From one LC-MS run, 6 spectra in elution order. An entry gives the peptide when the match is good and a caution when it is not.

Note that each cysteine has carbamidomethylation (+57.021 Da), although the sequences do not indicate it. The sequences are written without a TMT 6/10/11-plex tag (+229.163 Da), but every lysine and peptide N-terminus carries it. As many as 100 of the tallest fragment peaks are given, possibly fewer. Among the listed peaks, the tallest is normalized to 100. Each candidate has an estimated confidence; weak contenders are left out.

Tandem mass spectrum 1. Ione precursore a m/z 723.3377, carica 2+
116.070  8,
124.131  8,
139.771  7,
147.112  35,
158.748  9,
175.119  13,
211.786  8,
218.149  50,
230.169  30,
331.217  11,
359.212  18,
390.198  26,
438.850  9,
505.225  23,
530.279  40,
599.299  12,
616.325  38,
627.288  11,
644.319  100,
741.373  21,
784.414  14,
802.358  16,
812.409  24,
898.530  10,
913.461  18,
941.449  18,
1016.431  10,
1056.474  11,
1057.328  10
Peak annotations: none made
Likeliest peptide: no confident match

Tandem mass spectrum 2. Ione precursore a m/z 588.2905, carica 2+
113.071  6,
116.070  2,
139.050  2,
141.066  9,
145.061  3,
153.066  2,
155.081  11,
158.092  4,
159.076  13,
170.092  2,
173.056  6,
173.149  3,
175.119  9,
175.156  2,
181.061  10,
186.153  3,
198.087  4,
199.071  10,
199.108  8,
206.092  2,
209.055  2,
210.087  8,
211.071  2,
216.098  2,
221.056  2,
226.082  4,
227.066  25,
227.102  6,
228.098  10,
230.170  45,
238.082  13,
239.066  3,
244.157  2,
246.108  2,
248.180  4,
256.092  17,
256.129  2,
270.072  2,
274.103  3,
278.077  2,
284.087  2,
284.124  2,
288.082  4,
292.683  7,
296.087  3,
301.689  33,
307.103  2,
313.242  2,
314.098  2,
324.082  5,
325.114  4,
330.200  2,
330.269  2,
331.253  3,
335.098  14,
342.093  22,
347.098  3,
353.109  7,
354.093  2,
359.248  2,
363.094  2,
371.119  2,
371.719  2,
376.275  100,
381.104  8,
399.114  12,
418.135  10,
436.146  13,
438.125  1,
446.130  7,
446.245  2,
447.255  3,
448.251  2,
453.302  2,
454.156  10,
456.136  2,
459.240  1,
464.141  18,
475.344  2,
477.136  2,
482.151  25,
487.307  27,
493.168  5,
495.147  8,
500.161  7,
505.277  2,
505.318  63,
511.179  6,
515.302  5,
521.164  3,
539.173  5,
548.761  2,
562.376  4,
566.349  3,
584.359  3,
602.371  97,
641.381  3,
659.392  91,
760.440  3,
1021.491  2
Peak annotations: none made
Likeliest peptide: none found

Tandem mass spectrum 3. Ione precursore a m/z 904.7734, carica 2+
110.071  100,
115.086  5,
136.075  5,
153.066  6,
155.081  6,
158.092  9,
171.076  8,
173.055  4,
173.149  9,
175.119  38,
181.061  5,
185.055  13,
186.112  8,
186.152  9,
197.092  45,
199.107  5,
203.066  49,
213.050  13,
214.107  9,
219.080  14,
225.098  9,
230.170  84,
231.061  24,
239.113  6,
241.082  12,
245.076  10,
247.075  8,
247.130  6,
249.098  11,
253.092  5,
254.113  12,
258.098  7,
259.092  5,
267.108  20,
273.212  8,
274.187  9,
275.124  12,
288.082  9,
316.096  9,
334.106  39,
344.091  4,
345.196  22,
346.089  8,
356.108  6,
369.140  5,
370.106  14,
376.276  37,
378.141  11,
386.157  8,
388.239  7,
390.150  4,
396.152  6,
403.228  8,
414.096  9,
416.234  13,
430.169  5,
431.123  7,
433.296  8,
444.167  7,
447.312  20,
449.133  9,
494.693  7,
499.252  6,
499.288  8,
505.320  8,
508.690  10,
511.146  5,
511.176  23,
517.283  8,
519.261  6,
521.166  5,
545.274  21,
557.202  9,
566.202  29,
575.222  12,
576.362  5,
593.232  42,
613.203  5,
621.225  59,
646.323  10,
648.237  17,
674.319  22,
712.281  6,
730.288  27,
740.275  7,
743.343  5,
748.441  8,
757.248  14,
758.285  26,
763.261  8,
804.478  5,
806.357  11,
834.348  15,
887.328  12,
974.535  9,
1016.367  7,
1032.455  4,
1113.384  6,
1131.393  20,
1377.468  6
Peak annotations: none made
Likeliest peptide: unassigned
A peptide near this m/z would explain some peaks: DAEECPETAEAK [z=2] - y1 376.276, b2 416.234, y2 447.312, b3 545.274, b4 674.319, y5 748.441, b5 834.348, y7 974.535

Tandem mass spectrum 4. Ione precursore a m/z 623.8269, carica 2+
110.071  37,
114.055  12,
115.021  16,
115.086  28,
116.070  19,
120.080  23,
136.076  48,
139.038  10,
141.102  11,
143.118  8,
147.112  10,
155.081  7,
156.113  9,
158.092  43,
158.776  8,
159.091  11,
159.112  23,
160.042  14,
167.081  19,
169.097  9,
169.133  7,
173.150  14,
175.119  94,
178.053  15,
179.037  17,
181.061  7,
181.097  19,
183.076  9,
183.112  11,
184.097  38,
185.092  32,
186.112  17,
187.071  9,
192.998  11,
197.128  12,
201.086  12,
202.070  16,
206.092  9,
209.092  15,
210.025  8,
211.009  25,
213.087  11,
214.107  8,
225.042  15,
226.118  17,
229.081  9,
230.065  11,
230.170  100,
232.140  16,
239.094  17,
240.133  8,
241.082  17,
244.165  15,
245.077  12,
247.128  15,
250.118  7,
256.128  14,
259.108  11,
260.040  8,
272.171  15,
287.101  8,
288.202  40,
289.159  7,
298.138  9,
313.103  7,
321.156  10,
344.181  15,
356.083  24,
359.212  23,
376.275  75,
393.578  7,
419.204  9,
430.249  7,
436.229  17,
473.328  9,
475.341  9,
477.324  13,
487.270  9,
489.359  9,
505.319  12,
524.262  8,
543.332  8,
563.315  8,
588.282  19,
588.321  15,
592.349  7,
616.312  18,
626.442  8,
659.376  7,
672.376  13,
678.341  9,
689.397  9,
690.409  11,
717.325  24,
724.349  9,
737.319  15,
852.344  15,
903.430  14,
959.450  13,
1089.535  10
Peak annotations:
y1-NH3	158.092
y1	175.119
cleaved tag	230.170
y2	288.202
b3	588.282
y5	659.376
b4	717.325
b6	959.450
Likeliest peptide: NEDELELR - more likely than not, 70%; none of these - less likely, 30%

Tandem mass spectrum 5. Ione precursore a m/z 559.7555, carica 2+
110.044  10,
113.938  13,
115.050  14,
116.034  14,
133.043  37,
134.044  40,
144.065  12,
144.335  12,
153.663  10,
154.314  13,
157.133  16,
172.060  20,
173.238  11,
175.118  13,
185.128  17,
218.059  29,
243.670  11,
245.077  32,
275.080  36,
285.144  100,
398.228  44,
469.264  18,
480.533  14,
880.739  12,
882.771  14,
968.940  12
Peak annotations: none made
Likeliest peptide: unidentified

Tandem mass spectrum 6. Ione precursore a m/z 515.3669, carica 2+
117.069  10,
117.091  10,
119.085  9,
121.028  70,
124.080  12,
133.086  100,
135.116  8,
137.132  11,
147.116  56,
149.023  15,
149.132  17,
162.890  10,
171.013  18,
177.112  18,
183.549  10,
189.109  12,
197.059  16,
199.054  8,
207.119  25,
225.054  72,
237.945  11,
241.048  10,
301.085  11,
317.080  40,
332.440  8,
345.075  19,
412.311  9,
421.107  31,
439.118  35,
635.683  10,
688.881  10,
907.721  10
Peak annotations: none made
Likeliest peptide: unidentified

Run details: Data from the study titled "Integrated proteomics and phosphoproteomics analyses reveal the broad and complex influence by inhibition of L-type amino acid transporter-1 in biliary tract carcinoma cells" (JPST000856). Source species: Homo sapiens. The sample: strain: KKU-055; material: biliary tract cancer cells; extract: whole proteome. Proteolysis was carried out with trypsin. Instrument = Q Exactive.